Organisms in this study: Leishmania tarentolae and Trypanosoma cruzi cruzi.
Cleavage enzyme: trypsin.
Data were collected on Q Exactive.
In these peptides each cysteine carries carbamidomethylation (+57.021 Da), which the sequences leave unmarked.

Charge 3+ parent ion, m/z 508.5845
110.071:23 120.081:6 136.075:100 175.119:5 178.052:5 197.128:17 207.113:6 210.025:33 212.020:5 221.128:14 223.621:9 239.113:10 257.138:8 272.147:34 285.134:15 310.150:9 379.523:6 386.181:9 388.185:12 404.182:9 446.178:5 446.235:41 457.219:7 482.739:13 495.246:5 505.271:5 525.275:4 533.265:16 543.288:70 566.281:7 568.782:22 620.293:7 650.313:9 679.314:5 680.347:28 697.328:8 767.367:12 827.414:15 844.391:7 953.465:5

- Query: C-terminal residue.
  Arginine, R.

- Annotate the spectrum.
  y1 +R 175.119 | y4 +PSS 446.235 | y4²⁺ 223.621 | y5 +P 543.288 | y5²⁺ 272.147 | y6 +H 680.347 | y7 +F 827.414 | y8²⁺ +H 482.739 | y9²⁺ +T 533.265 | y10²⁺ +A 568.782 | y10³⁺ 379.523 | y11²⁺ +Y 650.313 | b3 +[Gln->pyro-Glu]-QLY 388.185 | b6 +ATH 697.328 | b7 +F 844.391 | y5-H2O 525.275 | b2-H2O 207.113 | b6-H2O 679.314 | a2 197.128 | int(TH) 239.113 | int(HF-CO) 257.138 | int(HF) 285.134 | int(ATH) 310.150 | int(THF) 386.181 | int(ATHF) 457.219 | Imm-H 110.071 | Imm-F 120.081 | Imm-Y 136.075

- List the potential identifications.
  [Gln->pyro-Glu]-QLYATHFHPPSSR - confident, 99%